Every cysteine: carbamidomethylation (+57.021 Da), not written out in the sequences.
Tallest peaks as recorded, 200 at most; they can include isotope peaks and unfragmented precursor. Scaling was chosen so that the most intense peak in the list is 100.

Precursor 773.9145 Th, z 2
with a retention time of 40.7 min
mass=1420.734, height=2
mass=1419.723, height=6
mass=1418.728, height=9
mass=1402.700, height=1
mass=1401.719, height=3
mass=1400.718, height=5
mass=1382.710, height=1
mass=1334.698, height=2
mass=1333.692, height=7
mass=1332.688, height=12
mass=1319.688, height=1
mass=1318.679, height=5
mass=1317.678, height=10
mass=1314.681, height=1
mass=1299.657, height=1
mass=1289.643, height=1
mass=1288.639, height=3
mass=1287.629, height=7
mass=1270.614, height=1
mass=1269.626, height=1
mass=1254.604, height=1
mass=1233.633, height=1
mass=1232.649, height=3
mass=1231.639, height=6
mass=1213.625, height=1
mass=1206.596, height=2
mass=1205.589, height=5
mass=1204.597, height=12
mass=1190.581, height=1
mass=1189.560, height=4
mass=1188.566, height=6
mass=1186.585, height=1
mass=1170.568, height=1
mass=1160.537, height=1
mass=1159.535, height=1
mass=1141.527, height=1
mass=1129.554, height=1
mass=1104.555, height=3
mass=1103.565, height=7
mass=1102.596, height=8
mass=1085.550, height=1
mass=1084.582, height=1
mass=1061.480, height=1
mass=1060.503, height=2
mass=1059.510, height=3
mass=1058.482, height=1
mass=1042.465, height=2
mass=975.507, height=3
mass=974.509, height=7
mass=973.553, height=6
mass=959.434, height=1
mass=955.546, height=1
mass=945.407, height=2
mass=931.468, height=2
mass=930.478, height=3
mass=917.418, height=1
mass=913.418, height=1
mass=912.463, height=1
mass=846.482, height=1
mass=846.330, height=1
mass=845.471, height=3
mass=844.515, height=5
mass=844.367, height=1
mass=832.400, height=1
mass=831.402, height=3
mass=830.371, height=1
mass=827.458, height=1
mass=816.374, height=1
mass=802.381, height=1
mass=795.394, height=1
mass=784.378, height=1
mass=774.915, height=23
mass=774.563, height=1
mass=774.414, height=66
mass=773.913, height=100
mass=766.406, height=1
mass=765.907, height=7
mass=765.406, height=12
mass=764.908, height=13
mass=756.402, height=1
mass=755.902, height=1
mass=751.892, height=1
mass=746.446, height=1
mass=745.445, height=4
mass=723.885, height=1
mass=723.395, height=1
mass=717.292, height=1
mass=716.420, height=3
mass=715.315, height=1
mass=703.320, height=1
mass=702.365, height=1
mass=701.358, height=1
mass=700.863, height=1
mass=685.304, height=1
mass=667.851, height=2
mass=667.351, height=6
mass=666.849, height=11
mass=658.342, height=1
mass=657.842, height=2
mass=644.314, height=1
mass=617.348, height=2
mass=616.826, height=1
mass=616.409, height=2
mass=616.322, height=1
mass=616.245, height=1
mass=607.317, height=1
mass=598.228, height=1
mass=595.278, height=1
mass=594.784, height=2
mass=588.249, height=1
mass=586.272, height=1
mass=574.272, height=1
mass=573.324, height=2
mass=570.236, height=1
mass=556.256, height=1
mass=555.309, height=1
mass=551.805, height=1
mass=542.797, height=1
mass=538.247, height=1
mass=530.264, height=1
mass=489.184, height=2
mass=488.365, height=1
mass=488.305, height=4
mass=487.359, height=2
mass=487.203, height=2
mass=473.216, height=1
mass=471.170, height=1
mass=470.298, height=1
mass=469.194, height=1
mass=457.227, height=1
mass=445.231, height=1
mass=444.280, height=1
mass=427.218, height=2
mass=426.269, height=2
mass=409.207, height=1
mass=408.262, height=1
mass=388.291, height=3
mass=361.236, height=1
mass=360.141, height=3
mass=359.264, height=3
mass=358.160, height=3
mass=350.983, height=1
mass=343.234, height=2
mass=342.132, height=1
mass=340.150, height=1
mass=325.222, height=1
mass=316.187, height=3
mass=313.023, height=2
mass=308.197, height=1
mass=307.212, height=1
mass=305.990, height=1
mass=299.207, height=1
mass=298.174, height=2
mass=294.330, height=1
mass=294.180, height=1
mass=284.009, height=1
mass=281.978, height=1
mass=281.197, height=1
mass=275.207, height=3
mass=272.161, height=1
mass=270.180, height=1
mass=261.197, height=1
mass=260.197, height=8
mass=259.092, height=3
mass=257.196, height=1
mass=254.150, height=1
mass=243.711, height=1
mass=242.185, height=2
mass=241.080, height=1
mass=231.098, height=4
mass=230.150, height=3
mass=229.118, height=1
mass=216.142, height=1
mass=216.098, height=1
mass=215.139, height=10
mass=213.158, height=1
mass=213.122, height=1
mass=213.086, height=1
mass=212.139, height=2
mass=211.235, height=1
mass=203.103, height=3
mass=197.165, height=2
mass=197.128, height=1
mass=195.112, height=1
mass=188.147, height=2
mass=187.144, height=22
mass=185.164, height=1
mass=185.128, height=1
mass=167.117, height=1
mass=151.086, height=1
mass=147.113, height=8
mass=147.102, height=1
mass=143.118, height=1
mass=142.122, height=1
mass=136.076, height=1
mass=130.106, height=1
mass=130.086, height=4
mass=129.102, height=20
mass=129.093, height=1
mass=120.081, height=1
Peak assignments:
147.113: y1 +K
260.197: y2 +L
359.264: y3 +V
488.305: y4 +E
617.348: y5 +E
716.420: y6 +V
845.471: y7 +E
974.509: y8 +E
1204.597: y10 +TE
1317.678: y11 +L
1418.728: y12 +T
230.150: b2 +KT
343.234: b3 +L
444.280: b4 +T
573.324: b5 +E
702.365: b6 +E
831.402: b7 +E
930.478: b8 +V
1059.510: b9 +E
530.264: b9^2
1188.566: b10 +E
594.784: b10^2
1287.629: b11 +V
644.314: b11^2
1400.718: b12 +L
700.863: b12^2
129.102: y1-H2O
130.086: y1-NH3
242.185: y2-H2O
470.298: y4-H2O
827.458: y7-H2O
1085.550: y9-H2O
1186.585: y10-H2O
1299.657: y11-H2O
212.139: b2-H2O
213.122: b2-NH3
325.222: b3-H2O
426.269: b4-H2O
555.309: b5-H2O
912.463: b8-H2O
457.227: b8-NH3^2
1170.568: b10-H2O
586.272: b10-NH3^2
1269.626: b11-H2O
1270.614: b11-NH3
1382.710: b12-H2O
764.908: precursor-H2O^2
773.913: precursor^2
185.164: internal VL-CO
187.144: internal TL-CO
197.128: internal TL-H2O
203.103: internal TE-CO
213.086: internal TE-H2O
213.158: internal VL
215.139: internal TL
229.118: internal EV
231.098: internal TE
241.080: internal EE-H2O
259.092: internal EE
298.174: internal TLT-H2O
316.187: internal TLT
340.150: internal EEV-H2O
342.132: internal TEE-H2O
358.160: internal EEV
360.141: internal TEE
445.231: internal TLTE
487.203: internal EEEV
489.184: internal TEEE
130.106: y1-H2O iso1
188.147: internal TL-CO iso1
216.142: internal TL iso1
261.197: y2 iso1
701.358: b12^2 iso1
765.406: precursor-H2O^2 iso1
765.907: precursor-H2O^2 iso2
766.406: precursor-H2O^2 iso3
774.414: precursor^2 iso1
774.915: precursor^2 iso2
832.400: b7 iso1
846.482: y7 iso1
975.507: y8 iso1
1189.560: b10 iso1
1288.639: b11 iso1
1289.643: b11 iso2
1318.679: y11 iso1
1319.688: y11 iso2
1401.719: b12 iso1
1419.723: y12 iso1
1420.734: y12 iso2
Likeliest peptide: KTLTEEEVEEVLK, 99%
Bonds covered: 12 of 12
Observed mass: 1545.814 Da
Order not fixed by the main ion series: none

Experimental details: organism=Homo sapiens. Which fragmentation method? HCD.